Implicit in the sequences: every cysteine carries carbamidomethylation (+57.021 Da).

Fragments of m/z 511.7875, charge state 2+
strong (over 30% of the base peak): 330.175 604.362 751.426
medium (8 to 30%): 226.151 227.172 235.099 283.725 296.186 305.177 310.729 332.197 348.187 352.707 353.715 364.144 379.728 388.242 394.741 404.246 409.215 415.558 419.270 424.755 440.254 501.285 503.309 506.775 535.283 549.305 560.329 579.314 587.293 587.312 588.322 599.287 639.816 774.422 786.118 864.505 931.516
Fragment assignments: 305.177 [y3] | 404.246 [y4] | 604.362 [y6] | 751.426 [y7] | 864.505 [y8] | 330.175 [int IFS-H2O] | 348.187 [int IFS]
Proposed peptides:
1. TGIFSLVTGK [0.90]
Modified residues: none
Backbone bonds with an ion: 5 of 9
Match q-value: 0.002
Termini: one end was not made by the enzyme

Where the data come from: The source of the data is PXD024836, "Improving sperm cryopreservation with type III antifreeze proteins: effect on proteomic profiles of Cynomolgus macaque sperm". The sample: organism: Macaca fascicularis; material: sperm. The proteins were cleaved with trypsin. MS/MS acquired on timsTOF Pro.